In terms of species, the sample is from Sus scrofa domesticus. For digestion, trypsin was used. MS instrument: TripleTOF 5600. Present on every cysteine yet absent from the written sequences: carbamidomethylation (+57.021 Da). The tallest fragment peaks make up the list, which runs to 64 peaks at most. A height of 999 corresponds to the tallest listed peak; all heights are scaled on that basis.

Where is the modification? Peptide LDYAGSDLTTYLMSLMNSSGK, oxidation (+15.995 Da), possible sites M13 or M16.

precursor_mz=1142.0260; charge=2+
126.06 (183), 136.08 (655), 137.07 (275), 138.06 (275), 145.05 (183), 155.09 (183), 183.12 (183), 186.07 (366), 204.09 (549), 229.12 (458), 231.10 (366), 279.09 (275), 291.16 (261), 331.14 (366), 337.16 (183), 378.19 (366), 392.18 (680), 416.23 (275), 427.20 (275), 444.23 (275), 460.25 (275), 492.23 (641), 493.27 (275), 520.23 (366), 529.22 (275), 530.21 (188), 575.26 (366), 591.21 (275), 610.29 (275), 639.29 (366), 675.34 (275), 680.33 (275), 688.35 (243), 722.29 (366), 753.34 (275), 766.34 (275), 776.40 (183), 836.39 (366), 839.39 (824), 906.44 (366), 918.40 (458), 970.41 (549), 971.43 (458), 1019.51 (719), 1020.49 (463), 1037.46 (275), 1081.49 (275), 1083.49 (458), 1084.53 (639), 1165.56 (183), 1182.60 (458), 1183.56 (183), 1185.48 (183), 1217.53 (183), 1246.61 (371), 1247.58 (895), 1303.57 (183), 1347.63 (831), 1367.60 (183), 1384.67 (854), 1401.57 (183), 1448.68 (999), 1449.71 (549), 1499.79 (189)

Position of the modification: M16. Written out: LDYAGSDLTTYLMSLM[+15.9949]NSSGK. Fits M16, not M13: y6 at 639.29 and y8 at 839.39.

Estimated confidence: 0.95
Annotated peaks: 229.12 [b2], 291.16 [y3], 378.19 [y4], 392.18 [b3], 492.23 [y5], 520.23 [b5], 639.29 [y6], 722.29 [b7], 839.39 [y8], 918.40 [b9-H2O], 970.41 [y9], 1019.51 [y10-CH4SO], 1037.46 [b10], 1347.63 [y12], 1384.67 [y13-CH4SO], 1448.68 [y13]